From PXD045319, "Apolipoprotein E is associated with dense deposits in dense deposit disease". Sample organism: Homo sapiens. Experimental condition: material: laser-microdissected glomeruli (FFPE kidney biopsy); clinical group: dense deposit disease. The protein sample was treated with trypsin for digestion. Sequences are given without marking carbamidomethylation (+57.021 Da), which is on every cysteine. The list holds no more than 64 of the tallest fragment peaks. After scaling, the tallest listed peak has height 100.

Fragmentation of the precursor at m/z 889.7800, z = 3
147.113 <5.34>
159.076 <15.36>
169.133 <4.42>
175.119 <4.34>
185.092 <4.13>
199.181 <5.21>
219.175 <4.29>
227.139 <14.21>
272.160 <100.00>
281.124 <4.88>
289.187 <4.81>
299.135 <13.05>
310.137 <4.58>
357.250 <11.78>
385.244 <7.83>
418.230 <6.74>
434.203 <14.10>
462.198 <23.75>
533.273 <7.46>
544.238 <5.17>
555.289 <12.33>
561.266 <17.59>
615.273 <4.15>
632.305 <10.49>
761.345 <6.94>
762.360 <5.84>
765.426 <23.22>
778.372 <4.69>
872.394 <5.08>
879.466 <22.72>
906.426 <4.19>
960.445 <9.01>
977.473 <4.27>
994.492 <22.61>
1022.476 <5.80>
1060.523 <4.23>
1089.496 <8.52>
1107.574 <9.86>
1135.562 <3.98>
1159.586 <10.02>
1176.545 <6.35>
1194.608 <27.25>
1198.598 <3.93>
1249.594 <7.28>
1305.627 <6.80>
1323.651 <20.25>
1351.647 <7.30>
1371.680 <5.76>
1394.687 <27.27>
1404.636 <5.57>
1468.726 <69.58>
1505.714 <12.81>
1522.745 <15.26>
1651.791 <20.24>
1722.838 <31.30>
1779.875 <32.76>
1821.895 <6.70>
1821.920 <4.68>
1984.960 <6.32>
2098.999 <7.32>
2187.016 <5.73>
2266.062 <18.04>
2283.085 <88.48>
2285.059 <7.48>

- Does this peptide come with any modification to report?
  None.

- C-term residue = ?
  K, that is, lysine.

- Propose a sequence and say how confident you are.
  TGLIPSNYVAEQAESIDNPLHEAAK 0.99

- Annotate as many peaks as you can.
  b3 = 272.160, y21 = 2283.085, y16 = 1722.838, y13 = 1394.687, y11 = 1194.608, int(PSNY) = 462.198, y7 = 765.426, y8 = 879.466, y9 = 994.492, y12 = 1323.651, y15 = 1651.791, y21-NH3 = 2266.062, int(PSNYV) = 561.266, b2 = 159.076, y14 = 1522.745, int(PSN) = 299.135, y14-NH3 = 1505.714, y5 = 555.289, a4 = 357.250, int(PSNYVA) = 632.305, y10 = 1107.574, b4 = 385.244, y19 = 2098.999, y4 = 418.230, y17 = 1821.895, y18 = 1984.960, y1 = 147.113, int(PSN-H2O) = 281.124, y3 = 289.187, y9-NH3 = 977.473, int(PS) = 185.092, y22 2+ = 1198.598